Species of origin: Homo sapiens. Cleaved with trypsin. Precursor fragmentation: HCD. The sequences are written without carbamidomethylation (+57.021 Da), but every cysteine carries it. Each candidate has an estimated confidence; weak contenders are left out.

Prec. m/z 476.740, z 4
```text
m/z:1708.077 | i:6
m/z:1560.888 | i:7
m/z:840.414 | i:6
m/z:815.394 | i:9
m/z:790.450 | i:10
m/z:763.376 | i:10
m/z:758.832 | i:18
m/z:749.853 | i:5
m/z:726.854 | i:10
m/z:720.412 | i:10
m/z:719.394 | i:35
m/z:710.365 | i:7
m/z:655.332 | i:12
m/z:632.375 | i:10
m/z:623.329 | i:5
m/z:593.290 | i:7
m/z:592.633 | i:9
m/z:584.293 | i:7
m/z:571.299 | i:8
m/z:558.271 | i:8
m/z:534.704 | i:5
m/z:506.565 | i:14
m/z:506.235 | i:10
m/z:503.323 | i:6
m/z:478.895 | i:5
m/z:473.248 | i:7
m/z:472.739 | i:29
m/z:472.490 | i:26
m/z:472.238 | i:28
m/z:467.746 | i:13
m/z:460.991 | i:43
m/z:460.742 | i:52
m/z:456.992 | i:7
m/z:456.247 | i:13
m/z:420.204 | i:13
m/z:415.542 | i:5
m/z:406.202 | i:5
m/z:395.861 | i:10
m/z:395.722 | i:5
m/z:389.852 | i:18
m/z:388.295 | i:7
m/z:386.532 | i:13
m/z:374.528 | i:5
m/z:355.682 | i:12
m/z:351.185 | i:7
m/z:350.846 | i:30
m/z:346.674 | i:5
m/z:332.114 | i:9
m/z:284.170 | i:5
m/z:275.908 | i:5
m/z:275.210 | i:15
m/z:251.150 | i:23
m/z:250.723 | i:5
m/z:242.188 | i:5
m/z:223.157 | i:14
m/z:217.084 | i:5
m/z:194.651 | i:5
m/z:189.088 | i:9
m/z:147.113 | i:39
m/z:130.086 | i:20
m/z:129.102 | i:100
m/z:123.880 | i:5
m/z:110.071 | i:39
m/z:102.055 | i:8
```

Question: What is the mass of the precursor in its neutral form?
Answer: First m/z − 1.00728, then × 4: 1902.931 Da.

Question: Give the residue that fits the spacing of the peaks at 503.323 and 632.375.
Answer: Spacing 129.052 -> glutamate (E), residue mass 129.043.

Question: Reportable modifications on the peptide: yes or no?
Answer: Yes, namely oxidation on M8.

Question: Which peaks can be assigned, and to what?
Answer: 147.113 -> y1 | 275.210 -> y2 | 388.295 -> y3 | 194.651 -> y3²⁺ | 503.323 -> y4 | 632.375 -> y5 | 719.394 -> y6 | 790.450 -> y7 | 395.722 -> y7²⁺ | 655.332 -> y11²⁺ | 763.376 -> y13²⁺ | 251.150 -> b2 | 710.365 -> b6 | 355.682 -> b6²⁺ | 420.204 -> b7²⁺ | 593.290 -> b10²⁺ | 395.861 -> b10³⁺ | 758.832 -> b13²⁺ | 506.235 -> b13³⁺ | 815.394 -> b14²⁺ | 129.102 -> y1-H2O | 130.086 -> y1-NH3 | 623.329 -> y11-CH4SO²⁺ | 346.674 -> b6-H2O²⁺ | 584.293 -> b10-H2O²⁺ | 223.157 -> a2 | 460.742 -> precursor-CH4SO⁴⁺ | 472.238 -> precursor-H2O⁴⁺ | 472.490 -> precursor-NH3⁴⁺ | 332.114 -> internal SED | 102.055 -> E immonium | 110.071 -> H immonium | 460.991 -> precursor-CH4SO⁴⁺+i | 472.739 -> precursor-NH3⁴⁺+i | 506.565 -> b13³⁺+i

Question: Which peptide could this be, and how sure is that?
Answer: HLKSEDEM(ox)KASEDLKK - 0.99

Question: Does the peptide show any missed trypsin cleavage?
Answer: 3 found, after K3, K9 and K15.